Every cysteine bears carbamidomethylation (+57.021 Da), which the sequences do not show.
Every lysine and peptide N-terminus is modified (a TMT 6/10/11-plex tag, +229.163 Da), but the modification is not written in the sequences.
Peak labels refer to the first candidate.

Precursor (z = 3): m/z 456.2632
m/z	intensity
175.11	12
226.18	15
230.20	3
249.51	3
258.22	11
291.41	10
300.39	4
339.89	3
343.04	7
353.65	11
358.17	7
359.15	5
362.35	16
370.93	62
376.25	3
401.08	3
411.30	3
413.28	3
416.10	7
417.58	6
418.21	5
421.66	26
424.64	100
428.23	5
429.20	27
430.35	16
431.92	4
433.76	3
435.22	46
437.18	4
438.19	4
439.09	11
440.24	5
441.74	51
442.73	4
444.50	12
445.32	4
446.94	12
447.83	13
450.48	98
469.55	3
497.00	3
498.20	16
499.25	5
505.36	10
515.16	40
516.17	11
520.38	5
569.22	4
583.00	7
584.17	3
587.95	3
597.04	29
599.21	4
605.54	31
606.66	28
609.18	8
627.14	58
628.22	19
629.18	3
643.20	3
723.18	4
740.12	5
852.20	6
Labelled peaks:
- y1+, 175.11
- y3+, 418.21
- y4+, 515.16
- y4++, 258.22
- y5+, 643.20
- y6++, 370.93
- y7++, 421.66
- y9++, 505.36
- b1+, 358.17
- b2+, 429.20
- b4+, 627.14
- b9++, 597.04
- b5-H2O++, 353.65
- a3+ or y4-NH3+, 498.20
- precursor-H2O+++, 450.48
- y4+ M+1, 516.17
- b4+ M+1, 628.22
Putative IDs:
- QAPTPQPSRR (confidence 0.99)
Modifications: only the fixed ones; Formula: C55[13C]4H100N19[15N]O17; Mass error: -0.2 ppm; Matched intensity: 47%; Bond coverage: 8 of 9; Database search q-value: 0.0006; Measured neutral mass: 1365.768 Da; Stretches of unproven order: S8-R9

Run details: Sample from Mus musculus. Cleavage enzyme: trypsin. Note that fragmentation was by CID. Fragment tolerance: 0.5 m/z.